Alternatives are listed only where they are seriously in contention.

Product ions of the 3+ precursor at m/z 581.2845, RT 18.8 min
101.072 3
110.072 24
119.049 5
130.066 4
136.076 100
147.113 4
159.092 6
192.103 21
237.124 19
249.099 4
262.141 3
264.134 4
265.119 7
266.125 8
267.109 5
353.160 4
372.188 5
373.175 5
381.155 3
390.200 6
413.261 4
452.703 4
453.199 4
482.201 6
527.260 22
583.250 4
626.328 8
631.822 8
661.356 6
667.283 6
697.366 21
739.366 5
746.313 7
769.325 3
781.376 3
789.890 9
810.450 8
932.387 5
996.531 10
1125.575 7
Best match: YTSQHEWIAVHQDK - high
Modified residues: none | Molecular formula: C78H112N22O24 | Monoisotopic mass: 1740.8220 Da | Mass error: +5.6 ppm | Cleavages seen: 12 of 13 | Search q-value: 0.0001 | Source protein: Glycine cleavage system H protein, mitochondrial (GCV3, P39726) | Neutral mass: 1740.832 Da
Fragment annotation:
101.072,imm Q
110.072,imm H
136.076,imm Y
147.113,y1
159.092,imm W
237.124,a2
249.099,HE-18 internal
262.141,y2
264.134,y4^2
265.119,b2
266.125,QH internal
267.109,HE internal
353.160,SQH internal
372.188,y3-18
373.175,y3-17
381.155,HQD internal
390.200,y3
482.201,SQHE internal
527.260,y4
626.328,y5
631.822,y10^2
697.366,y6
739.366,y12^2
746.313,b6
781.376,y13-17^2
789.890,y13^2
810.450,y7
932.387,b7
996.531,y8
1125.575,y9

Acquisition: The sample material stems from Saccharomyces cerevisiae. The study screens AMPylated (and phosphorylated) proteins in yeast mitochondria from wild-type cells and cells lacking the SelO-family AMPylase Fmp40. Percoll-purified mitochondria from both strains were analysed label-free, alongside Trx3-myc pull-downs from both backgrounds. A role for Atp16 serine 29 modification in ATP synthase coupling was then tested with point mutants. Proteins were digested with trypsin. Which fragmentation method? HCD.